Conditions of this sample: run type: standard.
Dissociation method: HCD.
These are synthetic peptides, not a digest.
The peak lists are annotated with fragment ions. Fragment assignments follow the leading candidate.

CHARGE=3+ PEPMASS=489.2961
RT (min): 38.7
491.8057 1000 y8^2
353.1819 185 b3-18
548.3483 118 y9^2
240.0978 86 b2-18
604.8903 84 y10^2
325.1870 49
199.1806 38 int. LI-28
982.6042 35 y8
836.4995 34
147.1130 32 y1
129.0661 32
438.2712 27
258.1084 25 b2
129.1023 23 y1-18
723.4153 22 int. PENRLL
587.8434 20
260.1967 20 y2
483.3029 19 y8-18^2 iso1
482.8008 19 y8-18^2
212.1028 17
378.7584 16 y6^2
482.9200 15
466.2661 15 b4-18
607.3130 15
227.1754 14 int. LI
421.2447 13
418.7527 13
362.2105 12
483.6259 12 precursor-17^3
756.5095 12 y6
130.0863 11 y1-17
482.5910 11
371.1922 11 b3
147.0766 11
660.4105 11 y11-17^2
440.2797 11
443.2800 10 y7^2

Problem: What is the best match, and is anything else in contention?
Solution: EQLIPENRLLLK
Confidence: 99%
Runners-up: none

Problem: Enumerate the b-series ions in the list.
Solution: b2 and b3.

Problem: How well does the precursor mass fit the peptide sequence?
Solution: Calculation gives m/z 489.2961, hence an error of 0.0 ppm.

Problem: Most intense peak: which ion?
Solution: Identity of m/z 491.8057: y8^2 - the last 8 residues (PENRLLLK), charge 2+.